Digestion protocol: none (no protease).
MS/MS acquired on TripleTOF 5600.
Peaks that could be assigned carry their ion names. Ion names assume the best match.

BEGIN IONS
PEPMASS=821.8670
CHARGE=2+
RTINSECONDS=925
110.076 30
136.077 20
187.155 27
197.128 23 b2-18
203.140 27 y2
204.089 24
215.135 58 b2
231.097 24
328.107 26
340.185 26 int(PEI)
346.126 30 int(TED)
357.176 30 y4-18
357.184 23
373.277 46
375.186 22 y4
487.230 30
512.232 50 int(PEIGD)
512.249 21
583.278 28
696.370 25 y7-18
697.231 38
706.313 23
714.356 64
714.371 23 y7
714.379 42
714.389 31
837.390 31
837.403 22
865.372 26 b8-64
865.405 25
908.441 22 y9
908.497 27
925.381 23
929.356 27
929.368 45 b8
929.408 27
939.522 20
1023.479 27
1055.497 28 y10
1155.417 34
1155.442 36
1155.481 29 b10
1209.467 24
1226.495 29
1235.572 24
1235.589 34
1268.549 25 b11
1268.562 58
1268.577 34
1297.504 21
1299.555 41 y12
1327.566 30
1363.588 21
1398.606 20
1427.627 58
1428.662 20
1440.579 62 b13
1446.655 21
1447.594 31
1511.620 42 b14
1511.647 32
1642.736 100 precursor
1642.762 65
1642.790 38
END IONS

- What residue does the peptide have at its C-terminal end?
  L/I = leucine or isoleucine.

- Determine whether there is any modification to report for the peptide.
  Yes, namely oxidation on M6.

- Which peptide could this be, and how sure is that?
  LTEDEM[+15.9949]GHPEIGDAI
Assignment confidence: near certain
Could also be: none

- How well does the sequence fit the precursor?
  With a calculated m/z of 821.8669, the error comes to +0.1 ppm.

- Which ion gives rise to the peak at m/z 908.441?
  m/z 908.441 is labelled y9, which refers to the last 9 residues (GHPEIGDAI), charge 1+.